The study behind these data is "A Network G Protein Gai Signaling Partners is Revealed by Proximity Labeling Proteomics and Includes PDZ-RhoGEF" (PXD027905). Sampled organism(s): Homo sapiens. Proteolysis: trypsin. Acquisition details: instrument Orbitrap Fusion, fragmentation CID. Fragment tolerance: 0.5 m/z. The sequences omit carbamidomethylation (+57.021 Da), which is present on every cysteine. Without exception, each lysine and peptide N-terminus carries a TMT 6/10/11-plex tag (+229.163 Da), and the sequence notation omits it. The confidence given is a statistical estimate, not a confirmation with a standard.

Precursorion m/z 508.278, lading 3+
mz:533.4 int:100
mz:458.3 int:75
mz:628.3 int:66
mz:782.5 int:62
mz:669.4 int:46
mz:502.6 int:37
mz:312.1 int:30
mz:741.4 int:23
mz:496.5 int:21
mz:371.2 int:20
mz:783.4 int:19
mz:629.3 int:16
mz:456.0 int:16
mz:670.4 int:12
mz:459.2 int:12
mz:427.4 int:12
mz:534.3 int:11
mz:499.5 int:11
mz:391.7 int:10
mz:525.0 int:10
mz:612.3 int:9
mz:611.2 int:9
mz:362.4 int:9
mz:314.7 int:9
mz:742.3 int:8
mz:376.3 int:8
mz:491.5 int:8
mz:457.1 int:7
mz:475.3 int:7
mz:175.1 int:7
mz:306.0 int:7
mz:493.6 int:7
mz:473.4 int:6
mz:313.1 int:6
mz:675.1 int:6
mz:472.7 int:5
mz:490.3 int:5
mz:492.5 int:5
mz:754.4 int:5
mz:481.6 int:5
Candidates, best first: {"LDPGGLLNSDHR": "99%"}
Elemental formula: C62[13C]4H108N19[15N]O21
Bond coverage: 7 of 11
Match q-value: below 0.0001
Protein's organism: Homo sapiens
Observed mass: 1521.812 Da
Peak annotations:
  533.4 y10 2+
  458.3 b2
  628.3 y5
  782.5 b6
  669.4 b5
  502.6 p-H2O 3+
  312.1 y2
  741.4 y6
  496.5 b8-H2O 2+
  371.2 y6 2+
  783.4 b6 iso1
  629.3 y5 iso1
  670.4 b5 iso1
  459.2 b2 iso1
  391.7 b6 2+
  612.3 b4
  611.2 y5-NH3
  362.4 y6-H2O 2+
  314.7 y5 2+
  742.3 y6 iso1
  175.1 y1
  675.1 b11 2+